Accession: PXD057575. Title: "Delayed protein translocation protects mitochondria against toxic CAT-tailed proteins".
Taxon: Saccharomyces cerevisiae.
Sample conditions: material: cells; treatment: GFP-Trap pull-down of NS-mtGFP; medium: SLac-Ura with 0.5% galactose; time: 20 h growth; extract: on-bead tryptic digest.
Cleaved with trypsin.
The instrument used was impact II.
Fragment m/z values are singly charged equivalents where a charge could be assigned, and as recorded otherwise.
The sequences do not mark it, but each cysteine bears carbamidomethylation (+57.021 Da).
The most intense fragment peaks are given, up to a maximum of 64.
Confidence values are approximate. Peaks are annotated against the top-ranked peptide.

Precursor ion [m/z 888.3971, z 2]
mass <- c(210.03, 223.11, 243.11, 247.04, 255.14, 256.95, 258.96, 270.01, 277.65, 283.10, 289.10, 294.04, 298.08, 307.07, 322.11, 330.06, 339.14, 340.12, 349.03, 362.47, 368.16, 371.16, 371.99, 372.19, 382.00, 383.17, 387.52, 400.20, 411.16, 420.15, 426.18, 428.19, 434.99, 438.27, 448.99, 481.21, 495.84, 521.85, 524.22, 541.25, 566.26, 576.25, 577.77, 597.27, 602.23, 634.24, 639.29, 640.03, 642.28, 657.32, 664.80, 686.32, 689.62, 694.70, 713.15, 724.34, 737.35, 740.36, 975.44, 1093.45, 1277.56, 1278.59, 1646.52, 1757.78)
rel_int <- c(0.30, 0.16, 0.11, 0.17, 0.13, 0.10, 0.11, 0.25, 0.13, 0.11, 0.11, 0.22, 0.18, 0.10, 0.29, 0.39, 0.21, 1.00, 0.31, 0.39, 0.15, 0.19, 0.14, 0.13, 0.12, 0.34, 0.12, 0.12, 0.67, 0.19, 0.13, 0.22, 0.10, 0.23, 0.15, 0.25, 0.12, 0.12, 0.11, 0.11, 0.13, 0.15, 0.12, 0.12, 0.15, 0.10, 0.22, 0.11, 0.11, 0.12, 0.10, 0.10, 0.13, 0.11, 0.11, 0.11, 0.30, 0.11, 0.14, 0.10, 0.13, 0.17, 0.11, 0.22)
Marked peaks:
  737.35 y6
  1277.56 y11
  639.29 y11++
  243.11 b2 +QN
  428.19 b4 +NA
  339.14 b3-H2O
  340.12 b3-NH3
  411.16 b4-NH3
  481.21 b5-H2O
  642.28 int(PEGEQT)
Rank 1: QNNAAPEGEQTTCVEK - 90%
Formula: C70H114N22O30S
Calculated monoisotopic mass: 1774.7792 Da
Species: Saccharomyces cerevisiae
Measured neutral mass: 1774.780 Da
Residues whose order the peaks leave open: Q1-N2, N3-A4, P6-Q10, T11-K16